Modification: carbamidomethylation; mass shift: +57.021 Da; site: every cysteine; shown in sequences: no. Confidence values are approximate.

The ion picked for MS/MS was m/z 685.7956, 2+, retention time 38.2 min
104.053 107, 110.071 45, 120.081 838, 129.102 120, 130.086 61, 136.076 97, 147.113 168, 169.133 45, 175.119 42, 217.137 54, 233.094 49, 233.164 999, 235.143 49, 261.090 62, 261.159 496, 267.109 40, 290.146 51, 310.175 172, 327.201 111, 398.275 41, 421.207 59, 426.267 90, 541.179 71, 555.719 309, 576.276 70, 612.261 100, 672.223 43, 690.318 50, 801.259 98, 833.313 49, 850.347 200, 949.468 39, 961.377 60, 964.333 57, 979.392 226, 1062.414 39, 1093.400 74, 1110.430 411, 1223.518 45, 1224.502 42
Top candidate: FLMECNHEYK
Match probability: 99%
Mods: only the fixed ones | Chemical formula: C60H87N15O18S2 | Intensity explained: 85% | Bonds covered: 8 of 9 | From protein: Sorting nexin-9 (SNX9, Q9Y5X1) | Position in protein: 488-497 | Order taken from the database: H7-E8
Peak identities:
imm(M): 104.053
imm(H): 110.071
imm(F): 120.081
y1-H2O: 129.102
y1-NH3: 130.086
imm(Y): 136.076
y1: 147.113
internal ME-CO: 233.094
a2: 233.164
internal ME: 261.090
b2: 261.159
internal HE: 267.109
y2: 310.175
y3-H2O: 421.207
internal ECNH: 541.179
y8^2: 555.719
y4: 576.276
y9^2: 612.261
y5: 690.318
y6: 850.347
y7-H2O: 961.377
y7: 979.392
y8-NH3: 1093.400
y8: 1110.430
y9: 1223.518

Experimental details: Sample from Homo sapiens. Frag. method: HCD.